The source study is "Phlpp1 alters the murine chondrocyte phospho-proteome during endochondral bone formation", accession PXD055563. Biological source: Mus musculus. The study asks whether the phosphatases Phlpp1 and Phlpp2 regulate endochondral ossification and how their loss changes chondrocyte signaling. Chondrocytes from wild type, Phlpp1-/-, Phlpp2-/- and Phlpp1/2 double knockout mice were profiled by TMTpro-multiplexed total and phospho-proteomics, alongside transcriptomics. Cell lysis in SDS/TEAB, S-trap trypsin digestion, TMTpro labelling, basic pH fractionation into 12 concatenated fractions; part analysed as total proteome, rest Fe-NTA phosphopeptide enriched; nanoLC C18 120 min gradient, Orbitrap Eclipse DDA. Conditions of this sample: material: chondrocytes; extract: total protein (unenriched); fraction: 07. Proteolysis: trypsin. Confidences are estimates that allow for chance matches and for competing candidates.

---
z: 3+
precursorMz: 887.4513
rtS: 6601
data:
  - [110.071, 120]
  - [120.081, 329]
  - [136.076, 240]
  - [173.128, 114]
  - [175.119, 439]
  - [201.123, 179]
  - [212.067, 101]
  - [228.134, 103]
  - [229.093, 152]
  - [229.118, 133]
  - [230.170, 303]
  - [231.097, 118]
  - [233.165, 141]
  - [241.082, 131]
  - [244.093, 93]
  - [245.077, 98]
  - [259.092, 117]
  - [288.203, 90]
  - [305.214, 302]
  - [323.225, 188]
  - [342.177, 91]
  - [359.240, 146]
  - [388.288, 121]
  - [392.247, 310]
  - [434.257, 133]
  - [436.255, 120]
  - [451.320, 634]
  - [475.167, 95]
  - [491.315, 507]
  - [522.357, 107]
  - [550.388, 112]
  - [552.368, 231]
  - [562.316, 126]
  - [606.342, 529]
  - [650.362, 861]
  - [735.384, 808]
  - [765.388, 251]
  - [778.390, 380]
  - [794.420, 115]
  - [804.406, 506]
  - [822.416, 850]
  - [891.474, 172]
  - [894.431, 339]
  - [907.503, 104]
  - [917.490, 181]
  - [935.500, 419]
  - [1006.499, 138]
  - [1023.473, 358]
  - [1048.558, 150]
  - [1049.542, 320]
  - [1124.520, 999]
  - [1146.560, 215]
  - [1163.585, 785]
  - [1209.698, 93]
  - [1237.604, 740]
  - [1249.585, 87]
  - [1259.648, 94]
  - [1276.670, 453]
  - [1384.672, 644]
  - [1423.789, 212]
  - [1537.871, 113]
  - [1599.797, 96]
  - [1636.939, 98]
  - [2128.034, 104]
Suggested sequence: [TMTpro]-SVN[Deamidated]ESLNNLFITEEDYQALR 0.99
Molecular formula: C110[13C]7H183N27[15N]2O41
Intensity explained: 75%
Cleavages seen: 18 of 19
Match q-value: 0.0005
Precursor neutral mass: 2659.332 Da
Order not shown by the fragments: Y16-Q17
Assigned peaks:
175.119 → y1
288.203 → y2
359.240 → y3
650.362 → y5
765.388 → y6
894.431 → y7
1023.473 → y8
1124.520 → y9
1237.604 → y10
1384.672 → y11
392.247 → b1
491.315 → b2
606.342 → b3
735.384 → b4
822.416 → b5
935.500 → b6
1049.542 → b7
1163.585 → b8
1276.670 → b9
804.406 → b5-H2O
917.490 → b6-H2O
1146.560 → b8-NH3
1259.648 → b9-NH3
794.420 → a5
907.503 → a6
173.128 → internal-SL-CO
201.123 → internal-SL
228.134 → internal-LN
229.093 → internal-NN
231.097 → internal-TE
241.082 → internal-EE-H2O
245.077 → internal-N[Deamidated]E
259.092 → internal-EE
342.177 → internal-LNN
475.167 → internal-TEED
120.081 → immonium F
136.076 → immonium Y
305.214 → whole tag